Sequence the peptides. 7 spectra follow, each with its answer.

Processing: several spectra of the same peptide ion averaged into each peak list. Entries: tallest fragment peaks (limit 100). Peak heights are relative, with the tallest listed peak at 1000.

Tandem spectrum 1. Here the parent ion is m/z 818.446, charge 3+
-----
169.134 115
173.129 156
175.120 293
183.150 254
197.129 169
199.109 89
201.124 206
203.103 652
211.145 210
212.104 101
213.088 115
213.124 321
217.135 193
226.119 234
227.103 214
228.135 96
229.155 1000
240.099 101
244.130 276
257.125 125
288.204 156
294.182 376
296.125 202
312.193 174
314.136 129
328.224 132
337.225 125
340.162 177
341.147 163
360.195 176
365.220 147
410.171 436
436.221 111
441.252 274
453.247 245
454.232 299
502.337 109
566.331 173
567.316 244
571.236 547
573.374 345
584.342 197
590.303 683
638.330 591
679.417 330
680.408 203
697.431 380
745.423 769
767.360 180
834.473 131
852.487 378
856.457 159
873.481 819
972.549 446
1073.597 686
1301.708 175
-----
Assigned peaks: y_1+ +R = 175.120, y_2+ +L = 288.204, y_4+ +TL = 502.337, y_5+ +A = 573.374, y_7+ +GD = 745.423, y_8+ +Q = 873.481, y_9+ +V = 972.549, y_10+ +T = 1073.597, y_12+ +DI = 1301.708, b_2+ +QQ = 257.125, b_5+ +TLL = 584.342, b_6+ +L = 697.431, y_8-NH3+ = 856.457, b_2-NH3+ = 240.099, b_3-H2O+ = 340.162, b_3-NH3+ = 341.147, b_4-H2O+ = 453.247, b_4-NH3+ = 454.232, b_5-H2O+ = 566.331, b_5-NH3+ = 567.316, b_6-H2O+ = 679.417, internal TV-CO = 173.129, internal LP-CO = 183.150, internal PE-CO = 199.109, internal TV = 201.124, internal LP = 211.145, internal PE = 227.103, internal VQ = 228.135, internal PES-H2O = 296.125, internal PES = 314.136, internal TLL = 328.224, internal PESAAD = 571.236
Shortlist: {"QQTLLLPESAADITVQGDATLLR": 0.99}
Molecular formula: C106H181N29O37
Calculated monoisotopic mass: 2452.3173 Da
Protein: Sensor protein BasS (basS, P30844)

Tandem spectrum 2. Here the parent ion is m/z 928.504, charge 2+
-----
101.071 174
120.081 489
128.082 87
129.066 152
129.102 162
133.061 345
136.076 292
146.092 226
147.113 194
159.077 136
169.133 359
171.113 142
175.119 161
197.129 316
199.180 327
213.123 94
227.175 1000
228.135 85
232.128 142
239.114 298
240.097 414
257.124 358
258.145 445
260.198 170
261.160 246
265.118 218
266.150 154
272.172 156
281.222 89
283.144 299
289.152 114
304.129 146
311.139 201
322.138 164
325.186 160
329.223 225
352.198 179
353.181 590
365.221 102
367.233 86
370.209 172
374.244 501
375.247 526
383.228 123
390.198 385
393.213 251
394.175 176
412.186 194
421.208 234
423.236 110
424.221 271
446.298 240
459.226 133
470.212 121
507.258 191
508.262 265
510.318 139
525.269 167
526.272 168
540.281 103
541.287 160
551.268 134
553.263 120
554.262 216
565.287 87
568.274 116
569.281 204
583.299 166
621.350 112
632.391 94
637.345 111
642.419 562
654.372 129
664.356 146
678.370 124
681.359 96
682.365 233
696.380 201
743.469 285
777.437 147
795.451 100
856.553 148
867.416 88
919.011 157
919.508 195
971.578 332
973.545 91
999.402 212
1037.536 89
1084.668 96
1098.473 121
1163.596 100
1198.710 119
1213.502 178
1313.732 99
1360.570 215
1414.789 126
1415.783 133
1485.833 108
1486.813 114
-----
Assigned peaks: y_1+ +K = 147.113, y_2+ +I = 260.198, y_4+ +SV = 446.298, y_6+ +PV = 642.419, y_7+ +T = 743.469, y_8+ +I = 856.553, y_9+ +D = 971.578, y_10+ +I = 1084.668, y_13+ +TDN(deam) = 1415.783, y_14+ +A = 1486.813, b_2+ +QQ = 257.124, b_3+ +L = 370.209, y_1-H2O+ = 129.102, b_2-H2O+ = 239.114, b_2-NH3+ = 240.097, b_3-H2O+ = 352.198, b_3-NH3+ = 353.181, b_4-H2O+ = 423.236, b_4-NH3+ = 424.221, b_5-NH3+ = 525.269, b_8-H2O+ = 867.416, a_1+ = 101.071, precursor-H2O++ = 919.508, internal PVSV = 383.228
Shortlist: {"QQLATDN(deam)IDITPVSVIK": 0.99}
Molecular formula: C81H138N20O29
Calculated monoisotopic mass: 1854.9939 Da
Protein: Ribokinase (rbsK, P0A9J6)

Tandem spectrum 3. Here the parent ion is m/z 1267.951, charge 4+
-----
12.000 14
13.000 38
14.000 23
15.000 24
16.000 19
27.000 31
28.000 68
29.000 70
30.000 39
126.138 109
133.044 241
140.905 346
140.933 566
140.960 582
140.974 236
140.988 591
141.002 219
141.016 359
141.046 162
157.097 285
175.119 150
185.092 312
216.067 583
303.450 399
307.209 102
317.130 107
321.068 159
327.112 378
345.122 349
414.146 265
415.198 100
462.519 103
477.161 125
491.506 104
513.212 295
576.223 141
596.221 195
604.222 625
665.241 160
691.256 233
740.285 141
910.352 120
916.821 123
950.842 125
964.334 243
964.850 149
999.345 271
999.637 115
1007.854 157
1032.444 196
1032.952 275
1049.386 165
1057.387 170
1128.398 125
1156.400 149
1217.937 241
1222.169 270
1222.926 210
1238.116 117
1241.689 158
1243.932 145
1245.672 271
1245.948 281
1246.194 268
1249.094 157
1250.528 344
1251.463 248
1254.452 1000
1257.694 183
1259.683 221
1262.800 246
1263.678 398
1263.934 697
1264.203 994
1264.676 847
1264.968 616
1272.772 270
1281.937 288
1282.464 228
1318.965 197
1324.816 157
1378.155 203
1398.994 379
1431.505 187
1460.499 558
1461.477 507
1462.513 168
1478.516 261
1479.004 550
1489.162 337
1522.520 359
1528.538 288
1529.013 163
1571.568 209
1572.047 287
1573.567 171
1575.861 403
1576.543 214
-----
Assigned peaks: y_1+ +R = 175.119, y_4+ +TC(cam)C(cam) = 596.221, y_10++ = 665.241, y_22++ = 1478.516, y_24++ +SV = 1571.568, y_34+++ = 1489.162, b_2+ +PS = 185.092, b_3+ +C(cam) = 345.122, b_5+ +C(cam)V = 604.222, b_6+ +S = 691.256, b_10+ = 1254.452, b_12++ +PQ = 740.285, b_15++ +C(cam)C(cam)Q = 964.334, b_16++ +S = 1007.854, b_17++ +V = 1057.387, b_23++ = 1460.499, y_19-NH3++ = 1245.948, b_3-H2O+ = 327.112, b_12-NH3+ = 1462.513, b_16-NH3++ = 999.345, a_2+ = 157.097, a_3+ = 317.130, a_5+ = 576.223, precursor-NH3++++ = 1263.678, imm C(cam) = 133.044, b_15++ iso1 = 964.850, precursor-NH3++++ iso1 = 1263.934, precursor-NH3++++ iso2 = 1264.203, y_22++ iso1 = 1479.004, y_24++ iso1 = 1572.047
Shortlist: {"PSC(cam)C(cam)VSSC(cam)C(cam)RPQC(cam)C(cam)QSVC(cam)C(cam)QPTC(cam)C(cam)RPSC(cam)C(cam)PSC(cam)C(cam)QTTC(cam)C(cam)R": 0.90}
Molecular formula: C183H302N68O69S16
Calculated monoisotopic mass: 5067.7744 Da

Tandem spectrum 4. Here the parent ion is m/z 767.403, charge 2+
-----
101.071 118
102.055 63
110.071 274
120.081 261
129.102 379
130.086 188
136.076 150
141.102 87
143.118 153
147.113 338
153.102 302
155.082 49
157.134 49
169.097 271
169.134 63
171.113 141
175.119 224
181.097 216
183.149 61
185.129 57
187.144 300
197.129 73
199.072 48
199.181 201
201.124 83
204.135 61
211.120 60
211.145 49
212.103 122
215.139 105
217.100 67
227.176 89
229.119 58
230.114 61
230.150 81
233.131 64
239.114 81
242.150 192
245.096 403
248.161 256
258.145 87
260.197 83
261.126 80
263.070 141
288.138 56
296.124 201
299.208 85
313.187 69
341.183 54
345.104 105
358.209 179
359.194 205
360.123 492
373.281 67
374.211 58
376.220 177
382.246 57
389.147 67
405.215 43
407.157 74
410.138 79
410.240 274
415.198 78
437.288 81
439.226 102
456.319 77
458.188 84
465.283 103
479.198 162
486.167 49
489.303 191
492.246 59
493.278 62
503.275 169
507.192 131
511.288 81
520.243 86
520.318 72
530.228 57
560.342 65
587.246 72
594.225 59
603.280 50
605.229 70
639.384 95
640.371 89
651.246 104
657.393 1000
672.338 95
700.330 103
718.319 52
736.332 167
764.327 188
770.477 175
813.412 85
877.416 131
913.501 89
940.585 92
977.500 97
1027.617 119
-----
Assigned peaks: y_1+ +K = 147.113, y_2+ +T = 248.161, y_3+ +Q = 376.220, y_4+ +L = 489.303, y_5+ +A = 560.342, y_6+ +P = 657.393, y_7+ +I = 770.477, y_9+ +GI = 940.585, y_10+ +S = 1027.617, b_2+ +PM(ox) = 245.096, b_3+ +D = 360.123, b_4+ +F = 507.192, b_5+ +S = 594.225, b_6+ +G = 651.246, b_7+ +I = 764.327, b_8+ +I = 877.416, y_1-H2O+ = 129.102, y_1-NH3+ = 130.086, y_2-H2O+ = 230.150, y_3-H2O+ = 358.209, y_3-NH3+ = 359.194, y_6-H2O+ = 639.384, y_6-NH3+ = 640.371, b_2-CH4SO+ = 181.097, b_3-CH4SO+ = 296.124, b_5-CH4SO+ = 530.228, b_6-CH4SO+ = 587.246, b_7-CH4SO+ = 700.330, b_8-CH4SO+ = 813.412, a_2+ = 217.100, a_4+ = 479.198, a_7+ = 736.332, internal SGI = 258.145, internal ALQ = 313.187, internal FSGI = 405.215, internal DFSG = 407.157, internal M(ox)DF = 410.138, internal PALQ = 410.240, internal PALQT = 511.288, imm Q = 101.071, imm F = 120.081
Shortlist: {"PM(ox)DFSGIIPALQTK": 0.99}
Molecular formula: C69H112N16O21S
Calculated monoisotopic mass: 1532.7909 Da
Protein: Glutamine-binding periplasmic protein (glnH, P0AEQ3)

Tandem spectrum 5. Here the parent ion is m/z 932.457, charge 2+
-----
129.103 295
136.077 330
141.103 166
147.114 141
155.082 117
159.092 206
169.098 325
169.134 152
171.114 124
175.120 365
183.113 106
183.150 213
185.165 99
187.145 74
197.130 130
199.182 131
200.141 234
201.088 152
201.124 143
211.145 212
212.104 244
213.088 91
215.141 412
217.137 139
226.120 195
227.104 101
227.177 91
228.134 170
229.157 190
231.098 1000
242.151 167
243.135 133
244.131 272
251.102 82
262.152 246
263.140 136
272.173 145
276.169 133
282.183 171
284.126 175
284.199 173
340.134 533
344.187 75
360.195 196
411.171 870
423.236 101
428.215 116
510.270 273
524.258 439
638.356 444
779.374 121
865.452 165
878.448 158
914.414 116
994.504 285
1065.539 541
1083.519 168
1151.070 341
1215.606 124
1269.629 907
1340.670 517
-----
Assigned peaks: y_1+ +R = 175.120, y_2+ +T = 276.169, y_3+ +F = 423.236, y_4+ +S = 510.270, y_7+ +QNI = 865.452, y_8+ +E = 994.504, y_9+ +A = 1065.539, y_11+ +GF = 1269.629, y_12+ +A = 1340.670, b_3+ +Q(pyro)MP = 340.134, b_4+ +A = 411.171, b_5+ +L = 524.258, internal LAG = 242.151, internal PAL = 282.183
Shortlist: {"Q(pyro)MPALAGFAEQNISFTR": 0.99}
Molecular formula: C83H126N22O25S
Calculated monoisotopic mass: 1862.8985 Da
Protein: Inner membrane protein YejM (yejM, P0AD27)

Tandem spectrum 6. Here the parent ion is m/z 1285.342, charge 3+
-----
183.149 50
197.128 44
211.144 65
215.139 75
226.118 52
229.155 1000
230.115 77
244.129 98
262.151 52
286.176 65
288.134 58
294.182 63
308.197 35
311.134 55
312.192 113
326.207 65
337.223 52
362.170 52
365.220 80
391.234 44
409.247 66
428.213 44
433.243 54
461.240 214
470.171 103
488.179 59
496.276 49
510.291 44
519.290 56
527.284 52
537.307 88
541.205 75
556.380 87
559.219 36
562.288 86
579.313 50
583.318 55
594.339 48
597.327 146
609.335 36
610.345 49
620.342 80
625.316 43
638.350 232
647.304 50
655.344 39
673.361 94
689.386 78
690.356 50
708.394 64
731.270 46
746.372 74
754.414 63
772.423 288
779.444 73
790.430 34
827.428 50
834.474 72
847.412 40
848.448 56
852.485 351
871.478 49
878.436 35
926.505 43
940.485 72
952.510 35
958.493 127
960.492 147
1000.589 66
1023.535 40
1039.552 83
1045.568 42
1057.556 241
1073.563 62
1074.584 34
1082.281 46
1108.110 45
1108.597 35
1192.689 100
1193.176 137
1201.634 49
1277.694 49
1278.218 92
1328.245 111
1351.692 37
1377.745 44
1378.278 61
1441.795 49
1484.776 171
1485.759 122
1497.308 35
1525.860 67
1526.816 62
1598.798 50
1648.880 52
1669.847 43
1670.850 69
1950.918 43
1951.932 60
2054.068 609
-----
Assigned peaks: y_5+ = 556.380, y_22++ = 1192.689, y_24++ +GI = 1277.694, y_25++ +T = 1328.245, y_26++ +V = 1377.745, y_27++ +Q = 1441.795, b_5+ = 488.179, b_6+ +A = 559.219, b_8+ +GD = 731.270, y_28-NH3++ = 1497.308, b_5-H2O+ = 470.171, b_6-H2O+ = 541.205, y_22++ iso1 = 1193.176
Shortlist: {"Q(pyro)SGMTAGDLQQVTGIGLSTLQNYEAGLRQPSIPAIKK": 0.90}
Molecular formula: C167H277N47O55S
Calculated monoisotopic mass: 3853.0044 Da

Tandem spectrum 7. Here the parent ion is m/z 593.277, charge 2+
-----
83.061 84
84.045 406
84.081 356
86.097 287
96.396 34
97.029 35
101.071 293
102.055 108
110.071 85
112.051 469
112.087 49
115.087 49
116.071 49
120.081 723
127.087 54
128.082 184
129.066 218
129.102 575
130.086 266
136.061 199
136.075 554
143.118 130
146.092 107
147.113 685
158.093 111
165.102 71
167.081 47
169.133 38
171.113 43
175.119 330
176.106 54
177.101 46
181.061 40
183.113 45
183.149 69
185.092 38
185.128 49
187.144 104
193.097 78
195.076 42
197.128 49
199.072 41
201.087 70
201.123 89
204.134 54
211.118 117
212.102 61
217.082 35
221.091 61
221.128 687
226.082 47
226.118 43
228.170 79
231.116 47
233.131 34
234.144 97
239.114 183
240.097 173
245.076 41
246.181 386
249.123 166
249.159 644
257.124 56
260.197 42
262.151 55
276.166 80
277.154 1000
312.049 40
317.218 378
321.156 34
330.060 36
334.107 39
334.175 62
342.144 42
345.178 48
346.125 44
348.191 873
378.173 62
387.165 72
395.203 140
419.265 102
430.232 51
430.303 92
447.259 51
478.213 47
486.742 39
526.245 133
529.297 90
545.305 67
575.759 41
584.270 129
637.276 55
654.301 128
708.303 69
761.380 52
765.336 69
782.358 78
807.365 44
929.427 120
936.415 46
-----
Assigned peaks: y_1+ +R = 175.119, y_3+ +GY = 395.203, y_4+ +M = 526.245, y_5+ +Q = 654.301, y_6+ +Q = 782.358, y_7+ +F = 929.427, b_2+ +QQ = 257.124, y_1-NH3+ = 158.093, y_2-NH3+ = 321.156, y_3-NH3+ = 378.173, y_5-NH3+ = 637.276, y_6-NH3+ = 765.336, b_2-H2O+ = 239.114, b_2-NH3+ = 240.097, b_3-NH3+ = 387.165, a_1+ = 101.071, precursor-H2O++ = 584.270, imm Q-NH3 = 84.045, imm R-NH3 = 112.087, imm F = 120.081, imm Y = 136.075
Shortlist: {"QQFQQMGYR": 0.99}
Molecular formula: C51H76N16O15S
Calculated monoisotopic mass: 1184.5397 Da
Protein: Alkaline phosphatase isozyme conversion protein (iap, P10423)

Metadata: The sample was obtained from Escherichia coli. The method of fragmentation was HCD.